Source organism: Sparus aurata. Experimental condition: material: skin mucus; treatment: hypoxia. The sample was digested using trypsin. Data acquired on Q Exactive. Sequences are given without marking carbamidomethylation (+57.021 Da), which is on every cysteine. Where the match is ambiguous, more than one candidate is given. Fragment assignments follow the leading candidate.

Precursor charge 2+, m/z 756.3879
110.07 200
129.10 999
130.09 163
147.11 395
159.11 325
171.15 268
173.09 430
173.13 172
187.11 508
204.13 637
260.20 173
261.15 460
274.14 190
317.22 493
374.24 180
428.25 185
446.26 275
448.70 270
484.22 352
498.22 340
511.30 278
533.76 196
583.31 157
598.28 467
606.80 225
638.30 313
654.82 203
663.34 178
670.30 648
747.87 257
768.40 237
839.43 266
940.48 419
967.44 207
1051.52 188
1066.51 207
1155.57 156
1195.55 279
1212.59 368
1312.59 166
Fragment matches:
147.11	y1
204.13	y2
317.22	y3
446.26	y4
448.70	b7^2+
967.44	b8
484.22	b8^2+
1066.51	b9
533.76	b9^2+
1195.55	b10
598.28	b10^2+
654.82	b11^2+
129.10	y1-H2O
130.09	y1-NH3
187.11	y2-NH3
428.25	y4-H2O
747.87	p-NH3^2+
110.07	imm H
Best candidate: KLENCNHAVELGK
Match confidence: 90%
Not ruled out: n/a
Mods: only the fixed ones
Chemical formula: C63H106N20O21S
Monoisotopic mass: 1510.7562 Da
Intensity explained: 51%
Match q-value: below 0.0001
Taxon: Sparus aurata
Neutral mass: 1510.761 Da
Apparently also in the isolation window: VSLGSQTAEQHINK/2 at m/z 756.39, with y2 261.15, y3 374.24, y4 511.30, y6 768.40, y7 839.43, y8 940.48, y10 1155.57, y11 1212.59